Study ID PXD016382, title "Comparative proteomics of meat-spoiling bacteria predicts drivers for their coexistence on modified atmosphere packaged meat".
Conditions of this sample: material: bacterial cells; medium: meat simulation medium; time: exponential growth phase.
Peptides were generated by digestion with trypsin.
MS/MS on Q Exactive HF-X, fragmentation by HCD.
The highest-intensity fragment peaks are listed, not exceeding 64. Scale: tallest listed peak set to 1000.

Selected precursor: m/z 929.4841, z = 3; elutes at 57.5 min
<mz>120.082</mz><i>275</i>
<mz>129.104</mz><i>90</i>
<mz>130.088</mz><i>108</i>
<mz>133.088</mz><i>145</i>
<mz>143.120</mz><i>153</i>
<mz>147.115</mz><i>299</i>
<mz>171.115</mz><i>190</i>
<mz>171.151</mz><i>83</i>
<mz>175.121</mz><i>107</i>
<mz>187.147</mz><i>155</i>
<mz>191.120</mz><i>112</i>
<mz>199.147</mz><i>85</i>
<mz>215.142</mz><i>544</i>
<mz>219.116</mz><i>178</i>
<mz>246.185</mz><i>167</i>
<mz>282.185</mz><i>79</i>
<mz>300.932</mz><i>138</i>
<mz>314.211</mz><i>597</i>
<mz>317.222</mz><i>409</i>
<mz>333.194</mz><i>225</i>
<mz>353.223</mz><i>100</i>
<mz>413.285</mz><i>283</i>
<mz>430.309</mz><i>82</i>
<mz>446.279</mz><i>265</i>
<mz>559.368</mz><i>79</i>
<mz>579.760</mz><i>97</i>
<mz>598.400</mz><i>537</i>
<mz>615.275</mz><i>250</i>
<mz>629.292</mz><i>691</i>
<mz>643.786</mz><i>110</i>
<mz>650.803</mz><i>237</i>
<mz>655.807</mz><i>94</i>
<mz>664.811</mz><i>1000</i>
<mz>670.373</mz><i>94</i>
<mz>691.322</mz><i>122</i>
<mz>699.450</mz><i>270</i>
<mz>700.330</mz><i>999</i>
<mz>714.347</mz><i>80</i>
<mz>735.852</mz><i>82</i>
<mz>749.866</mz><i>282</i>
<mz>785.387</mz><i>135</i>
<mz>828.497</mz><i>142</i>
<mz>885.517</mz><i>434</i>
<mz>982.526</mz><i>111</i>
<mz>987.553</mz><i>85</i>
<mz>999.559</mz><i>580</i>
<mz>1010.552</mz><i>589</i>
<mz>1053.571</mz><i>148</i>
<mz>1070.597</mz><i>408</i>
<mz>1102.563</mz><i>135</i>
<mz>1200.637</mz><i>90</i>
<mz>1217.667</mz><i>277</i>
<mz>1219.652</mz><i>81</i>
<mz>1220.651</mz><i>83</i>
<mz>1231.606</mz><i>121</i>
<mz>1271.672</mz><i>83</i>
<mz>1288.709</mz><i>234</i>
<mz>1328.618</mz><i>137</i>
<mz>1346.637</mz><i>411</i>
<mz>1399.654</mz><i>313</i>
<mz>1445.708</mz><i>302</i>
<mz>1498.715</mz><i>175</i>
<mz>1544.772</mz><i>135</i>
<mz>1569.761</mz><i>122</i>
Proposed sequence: AVLEM[+15.9949]VHQSMDAAVAFANGETPAIAVK [weak, 45%]; AVLEMVHQSM[+15.9949]DAAVAFANGETPAIAVK [weak, 45%]
Marked peaks, assuming the first:
120.082	F immonium
129.104	y1-H2O
130.088	y1-NH3
143.120	a2
147.115	y1
171.115	b2
191.120	internal AF-CO
219.116	internal AF
246.185	y2
282.185	internal PAI
317.222	y3
353.223	internal PAIA
413.285	y4-NH3
430.309	y4
598.400	y6
629.292	b11^2
655.807	b12-H2O^2
664.811	b12^2
691.322	b13-H2O^2
699.450	y7
700.330	b13^2
749.866	b14^2
785.387	b15^2
828.497	y8
885.517	y9
982.526	y10-NH3
999.559	y10
1053.571	y11-NH3
1070.597	y11
1200.637	y12-NH3
1217.667	y12
1271.672	y13-NH3
1288.709	y13
1328.618	b12
1399.654	b13
1498.715	b14
1569.761	b15
Probable co-eluting peptide: TLVVVDEDNENAILSAR [z=2] - y1 175.121, b2 215.142, b3 314.211, y3 333.194, y4 446.279, y10 1102.563, y11 1231.606, y12 1346.637, y13 1445.708, y14 1544.772